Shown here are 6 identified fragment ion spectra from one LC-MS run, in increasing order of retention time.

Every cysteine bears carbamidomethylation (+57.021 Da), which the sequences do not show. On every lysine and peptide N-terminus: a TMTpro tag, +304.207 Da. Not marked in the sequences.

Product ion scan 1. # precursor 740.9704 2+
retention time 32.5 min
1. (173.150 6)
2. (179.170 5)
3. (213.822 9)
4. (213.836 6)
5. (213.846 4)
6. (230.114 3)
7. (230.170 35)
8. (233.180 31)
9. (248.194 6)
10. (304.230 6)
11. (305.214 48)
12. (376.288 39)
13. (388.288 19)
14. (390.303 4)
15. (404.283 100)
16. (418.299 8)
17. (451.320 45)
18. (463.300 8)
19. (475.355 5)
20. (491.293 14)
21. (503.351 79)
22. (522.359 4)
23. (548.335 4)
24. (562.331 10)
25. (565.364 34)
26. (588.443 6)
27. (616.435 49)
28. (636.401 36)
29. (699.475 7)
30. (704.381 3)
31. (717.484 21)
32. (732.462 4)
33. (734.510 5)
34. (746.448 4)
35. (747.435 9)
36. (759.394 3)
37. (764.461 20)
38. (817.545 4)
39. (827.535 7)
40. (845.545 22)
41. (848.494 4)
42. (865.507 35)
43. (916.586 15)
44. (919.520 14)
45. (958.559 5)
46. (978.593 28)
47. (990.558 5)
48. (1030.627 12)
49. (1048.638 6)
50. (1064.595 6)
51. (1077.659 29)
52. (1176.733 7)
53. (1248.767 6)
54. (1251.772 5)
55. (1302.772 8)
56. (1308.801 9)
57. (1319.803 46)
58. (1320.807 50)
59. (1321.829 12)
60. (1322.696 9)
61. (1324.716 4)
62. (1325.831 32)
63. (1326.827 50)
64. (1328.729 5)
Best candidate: VVLTQANK, 99%
Calculated mass: 1479.9270 Da
Share of listed intensity explained: 59%
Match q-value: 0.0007
Annotation:
m/z 230.114: internal TQ
m/z 305.214: cleaved tag
m/z 376.288: a_1
m/z 404.283: b_1
m/z 451.320: y_1
m/z 475.355: a_2
m/z 503.351: b_2
m/z 548.335: y_2-NH3
m/z 565.364: y_2
m/z 588.443: a_3
m/z 616.435: b_3
m/z 636.401: y_3
m/z 699.475: b_4-H2O
m/z 717.484: b_4
m/z 732.462: p-NH3^2+
m/z 746.448: y_4-H2O
m/z 747.435: y_4-NH3
m/z 764.461: y_4
m/z 817.545: a_5
m/z 827.535: b_5-H2O
m/z 845.545: b_5
m/z 865.507: y_5
m/z 916.586: b_6
m/z 978.593: y_6
m/z 1030.627: b_7
m/z 1077.659: y_7

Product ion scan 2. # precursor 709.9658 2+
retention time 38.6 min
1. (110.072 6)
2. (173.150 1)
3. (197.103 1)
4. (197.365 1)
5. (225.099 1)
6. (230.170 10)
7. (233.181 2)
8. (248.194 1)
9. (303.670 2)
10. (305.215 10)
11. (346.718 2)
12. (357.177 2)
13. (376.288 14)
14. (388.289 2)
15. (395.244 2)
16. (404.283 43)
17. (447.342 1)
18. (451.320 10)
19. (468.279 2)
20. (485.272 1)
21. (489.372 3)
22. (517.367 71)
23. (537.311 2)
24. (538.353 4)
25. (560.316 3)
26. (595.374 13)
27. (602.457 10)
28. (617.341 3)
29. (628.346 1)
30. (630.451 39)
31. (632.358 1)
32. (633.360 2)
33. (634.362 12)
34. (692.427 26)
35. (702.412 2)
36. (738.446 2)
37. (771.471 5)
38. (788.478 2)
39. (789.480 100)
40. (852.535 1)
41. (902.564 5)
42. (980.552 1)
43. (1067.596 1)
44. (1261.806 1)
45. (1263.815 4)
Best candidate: VLIPPGSK, 99%
Calculated mass: 1417.9154 Da
Share of listed intensity explained: 83%
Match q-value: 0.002
Annotation:
m/z 305.215: cleaved tag
m/z 346.718: y_4^2+
m/z 376.288: a_1
m/z 395.244: y_5^2+
m/z 404.283: b_1
m/z 451.320: y_1
m/z 489.372: a_2
m/z 517.367: b_2
m/z 538.353: y_2
m/z 595.374: y_3
m/z 602.457: a_3
m/z 630.451: b_3
m/z 692.427: y_4
m/z 771.471: y_5-H2O
m/z 789.480: y_5
m/z 902.564: y_6

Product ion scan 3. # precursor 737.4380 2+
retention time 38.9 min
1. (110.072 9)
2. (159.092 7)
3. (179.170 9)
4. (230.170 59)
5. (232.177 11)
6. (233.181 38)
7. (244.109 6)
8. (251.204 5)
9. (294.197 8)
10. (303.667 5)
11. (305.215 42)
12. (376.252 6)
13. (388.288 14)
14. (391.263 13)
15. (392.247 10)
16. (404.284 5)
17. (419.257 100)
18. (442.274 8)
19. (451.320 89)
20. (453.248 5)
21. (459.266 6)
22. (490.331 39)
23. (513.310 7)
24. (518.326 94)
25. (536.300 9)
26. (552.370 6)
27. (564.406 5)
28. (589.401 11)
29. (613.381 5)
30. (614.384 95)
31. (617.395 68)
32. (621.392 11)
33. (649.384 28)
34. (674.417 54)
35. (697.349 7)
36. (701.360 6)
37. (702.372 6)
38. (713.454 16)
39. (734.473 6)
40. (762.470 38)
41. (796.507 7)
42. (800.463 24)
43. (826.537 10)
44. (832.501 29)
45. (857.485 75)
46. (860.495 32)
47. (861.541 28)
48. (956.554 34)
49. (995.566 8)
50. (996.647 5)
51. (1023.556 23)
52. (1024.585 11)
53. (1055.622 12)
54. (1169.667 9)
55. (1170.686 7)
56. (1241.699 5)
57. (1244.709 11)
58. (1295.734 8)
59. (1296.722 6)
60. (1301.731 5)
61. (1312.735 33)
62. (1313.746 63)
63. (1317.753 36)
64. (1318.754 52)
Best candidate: NVVGWYK, 99%
Calculated mass: 1472.8637 Da
Share of listed intensity explained: 57%
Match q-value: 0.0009
Annotation:
m/z 159.092: immonium W
m/z 244.109: internal GW
m/z 305.215: cleaved tag
m/z 391.263: a_1
m/z 419.257: b_1
m/z 451.320: y_1
m/z 490.331: a_2
m/z 518.326: b_2
m/z 589.401: a_3
m/z 614.384: y_2
m/z 617.395: b_3
m/z 674.417: b_4
m/z 800.463: y_3
m/z 832.501: a_5
m/z 857.485: y_4
m/z 860.495: b_5
m/z 956.554: y_5
m/z 995.566: a_6
m/z 1023.556: b_6
m/z 1055.622: y_6

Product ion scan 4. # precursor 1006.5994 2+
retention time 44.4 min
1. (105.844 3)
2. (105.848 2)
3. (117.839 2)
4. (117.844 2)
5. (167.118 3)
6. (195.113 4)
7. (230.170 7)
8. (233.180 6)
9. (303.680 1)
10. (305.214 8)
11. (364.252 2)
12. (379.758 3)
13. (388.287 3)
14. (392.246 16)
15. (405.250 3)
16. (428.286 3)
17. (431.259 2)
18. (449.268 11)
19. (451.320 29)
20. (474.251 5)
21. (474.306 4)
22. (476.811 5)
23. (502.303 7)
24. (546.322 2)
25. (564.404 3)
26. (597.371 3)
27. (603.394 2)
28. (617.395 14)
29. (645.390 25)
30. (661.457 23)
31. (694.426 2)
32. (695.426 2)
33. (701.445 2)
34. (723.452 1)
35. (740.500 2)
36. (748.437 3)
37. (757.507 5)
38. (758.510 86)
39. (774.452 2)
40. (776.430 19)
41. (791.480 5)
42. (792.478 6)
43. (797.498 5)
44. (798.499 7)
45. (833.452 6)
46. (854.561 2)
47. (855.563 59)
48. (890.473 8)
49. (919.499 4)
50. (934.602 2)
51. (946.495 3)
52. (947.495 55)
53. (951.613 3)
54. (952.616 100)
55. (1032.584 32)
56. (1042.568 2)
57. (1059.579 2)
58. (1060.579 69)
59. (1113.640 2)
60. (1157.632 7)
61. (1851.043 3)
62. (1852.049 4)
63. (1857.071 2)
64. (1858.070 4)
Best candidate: SGPVMGGGLPPPPIK, 99%
Calculated mass: 2011.1785 Da
Share of listed intensity explained: 84%
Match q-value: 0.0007
Annotation:
m/z 167.118: internal PP-CO
m/z 195.113: internal PP
m/z 305.214: cleaved tag
m/z 364.252: a_1
m/z 392.246: b_1
m/z 405.250: internal LPPP
m/z 431.259: b_2-H2O
m/z 449.268: b_2
m/z 451.320: y_1
m/z 502.303: internal PPPPI
m/z 546.322: b_3
m/z 564.404: y_2
m/z 617.395: a_4
m/z 645.390: b_4
m/z 661.457: y_3
m/z 740.500: y_4-H2O
m/z 748.437: a_5
m/z 758.510: y_4
m/z 776.430: b_5
m/z 833.452: b_6
m/z 855.563: y_5
m/z 890.473: b_7
m/z 919.499: a_8
m/z 947.495: b_8
m/z 952.616: y_6
m/z 1032.584: a_9
m/z 1042.568: b_9-H2O
m/z 1060.579: b_9
m/z 1157.632: b_10

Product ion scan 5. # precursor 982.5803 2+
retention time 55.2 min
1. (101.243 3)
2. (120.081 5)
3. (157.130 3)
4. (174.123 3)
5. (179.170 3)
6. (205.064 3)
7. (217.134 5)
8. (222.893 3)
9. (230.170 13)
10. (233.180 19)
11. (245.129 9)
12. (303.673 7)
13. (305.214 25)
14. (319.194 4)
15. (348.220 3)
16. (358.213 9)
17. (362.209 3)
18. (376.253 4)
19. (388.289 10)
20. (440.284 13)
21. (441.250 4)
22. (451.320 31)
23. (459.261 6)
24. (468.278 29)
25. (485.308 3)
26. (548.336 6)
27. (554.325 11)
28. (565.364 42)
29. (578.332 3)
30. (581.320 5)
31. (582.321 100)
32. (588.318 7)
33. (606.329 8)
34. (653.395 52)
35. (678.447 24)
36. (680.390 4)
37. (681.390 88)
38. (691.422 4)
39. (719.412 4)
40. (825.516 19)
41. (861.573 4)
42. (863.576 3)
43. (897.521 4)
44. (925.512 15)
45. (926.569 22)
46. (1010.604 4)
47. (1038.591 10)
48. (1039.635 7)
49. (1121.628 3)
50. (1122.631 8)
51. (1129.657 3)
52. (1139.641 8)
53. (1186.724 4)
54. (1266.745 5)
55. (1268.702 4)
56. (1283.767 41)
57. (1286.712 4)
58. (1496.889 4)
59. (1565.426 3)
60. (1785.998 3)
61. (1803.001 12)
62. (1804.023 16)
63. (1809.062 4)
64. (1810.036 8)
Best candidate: YNVPFLTFINK, 99%
Calculated mass: 1963.1428 Da
Share of listed intensity explained: 78%
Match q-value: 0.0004
Annotation:
m/z 120.081: immonium F
m/z 217.134: internal PF-CO
m/z 245.129: internal PF
m/z 305.214: cleaved tag
m/z 358.213: internal PFL
m/z 362.209: internal FLT
m/z 440.284: a_1
m/z 451.320: y_1
m/z 459.261: internal PFLT
m/z 468.278: b_1
m/z 548.336: y_2-NH3
m/z 554.325: a_2
m/z 565.364: y_2
m/z 582.321: b_2
m/z 606.329: internal PFLTF
m/z 653.395: a_3
m/z 678.447: y_3
m/z 681.390: b_3
m/z 719.412: internal PFLTFI
m/z 825.516: y_4
m/z 897.521: a_5
m/z 925.512: b_5
m/z 926.569: y_5
m/z 1010.604: a_6
m/z 1038.591: b_6
m/z 1121.628: b_7-H2O
m/z 1139.641: b_7
m/z 1186.724: y_7
m/z 1266.745: y_8-NH3
m/z 1268.702: b_8-H2O
m/z 1283.767: y_8
m/z 1286.712: b_8
m/z 1496.889: y_10

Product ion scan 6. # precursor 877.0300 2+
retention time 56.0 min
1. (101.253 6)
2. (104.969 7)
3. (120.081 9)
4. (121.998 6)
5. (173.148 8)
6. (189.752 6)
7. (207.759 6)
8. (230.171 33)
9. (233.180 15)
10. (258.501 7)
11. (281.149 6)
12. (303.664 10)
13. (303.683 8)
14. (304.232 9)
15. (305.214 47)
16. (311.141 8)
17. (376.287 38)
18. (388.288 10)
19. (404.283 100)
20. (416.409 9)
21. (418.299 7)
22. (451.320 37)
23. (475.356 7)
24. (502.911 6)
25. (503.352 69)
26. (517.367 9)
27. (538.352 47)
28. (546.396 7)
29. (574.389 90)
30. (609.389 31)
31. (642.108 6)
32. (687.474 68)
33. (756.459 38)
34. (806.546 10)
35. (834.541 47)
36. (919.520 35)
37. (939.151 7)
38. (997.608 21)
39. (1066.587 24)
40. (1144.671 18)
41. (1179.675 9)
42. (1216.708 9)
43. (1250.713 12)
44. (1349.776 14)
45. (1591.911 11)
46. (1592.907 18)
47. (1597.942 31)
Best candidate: VVALFYFASK, 99%
Calculated mass: 1752.0471 Da
Share of listed intensity explained: 76%
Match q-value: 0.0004
Annotation:
m/z 120.081: immonium F
m/z 305.214: cleaved tag
m/z 311.141: internal FY
m/z 376.287: a_1
m/z 404.283: b_1
m/z 451.320: y_1
m/z 475.356: a_2
m/z 503.352: b_2
m/z 538.352: y_2
m/z 546.396: a_3
m/z 574.389: b_3
m/z 609.389: y_3
m/z 687.474: b_4
m/z 756.459: y_4
m/z 806.546: a_5
m/z 834.541: b_5
m/z 919.520: y_5
m/z 997.608: b_6
m/z 1066.587: y_6
m/z 1144.671: b_7
m/z 1179.675: y_7
m/z 1250.713: y_8
m/z 1349.776: y_9

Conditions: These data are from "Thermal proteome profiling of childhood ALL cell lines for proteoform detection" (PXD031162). The biological source of the sample is Homo sapiens. The sample: material: cells; health: childhood B cell precursor acute lymphoblastic leukemia; extract: soluble protein after heat treatment; fraction: 56. Proteolysis was carried out with trypsin. Instrument: Q Exactive HF (fragmentation by HCD).